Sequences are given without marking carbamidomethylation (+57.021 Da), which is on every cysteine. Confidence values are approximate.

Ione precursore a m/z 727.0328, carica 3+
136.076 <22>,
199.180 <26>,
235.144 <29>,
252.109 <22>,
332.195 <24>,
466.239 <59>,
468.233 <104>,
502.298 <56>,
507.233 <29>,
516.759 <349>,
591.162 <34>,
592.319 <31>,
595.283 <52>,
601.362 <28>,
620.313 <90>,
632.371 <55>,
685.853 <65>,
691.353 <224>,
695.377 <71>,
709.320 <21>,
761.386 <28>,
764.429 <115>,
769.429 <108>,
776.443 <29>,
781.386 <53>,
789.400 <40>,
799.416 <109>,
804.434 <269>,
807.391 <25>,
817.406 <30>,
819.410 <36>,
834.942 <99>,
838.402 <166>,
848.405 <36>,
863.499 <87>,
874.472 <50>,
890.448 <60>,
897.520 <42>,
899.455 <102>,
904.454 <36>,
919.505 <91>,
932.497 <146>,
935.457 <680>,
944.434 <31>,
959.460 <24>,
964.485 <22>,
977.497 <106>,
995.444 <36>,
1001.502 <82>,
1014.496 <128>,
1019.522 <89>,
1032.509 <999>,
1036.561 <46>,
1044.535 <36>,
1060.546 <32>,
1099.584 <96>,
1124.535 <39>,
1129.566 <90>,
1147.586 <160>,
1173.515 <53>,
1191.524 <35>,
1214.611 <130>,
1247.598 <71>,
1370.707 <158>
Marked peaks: {"466.239": "y4", "595.283": "y5", "781.386": "y7", "838.402": "y8", "935.457": "y9", "468.233": "y9²⁺", "1032.509": "y10", "516.759": "y10²⁺", "1247.598": "y12", "507.233": "b6", "620.313": "b7", "691.353": "b8", "804.434": "b9", "932.497": "b10", "1019.522": "b11", "1147.586": "b12", "1014.496": "y10-H2O", "1001.502": "b11-H2O", "1129.566": "b12-H2O", "592.319": "a7", "776.443": "a9"}
Suggested sequence: GGGPTHLAIQSQPPGSVEGSFR - high
Error: -2.4 ppm | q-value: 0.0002 | Precursor neutral mass: 2178.077 Da | Order not shown by the fragments: G1-H6, S16-V17, G19-R22

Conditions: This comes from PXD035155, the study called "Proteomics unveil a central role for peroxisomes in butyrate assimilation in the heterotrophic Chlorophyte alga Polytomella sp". The sample was prepared from Polytomella sp. SAG 198.80. Experimental condition: strain: SAG 198.80; material: cells; medium: HBP medium with butyrate (1 gC/L); time: exponential growth phase. Digestion of the proteins employed trypsin. Source instrument: Q Exactive HF.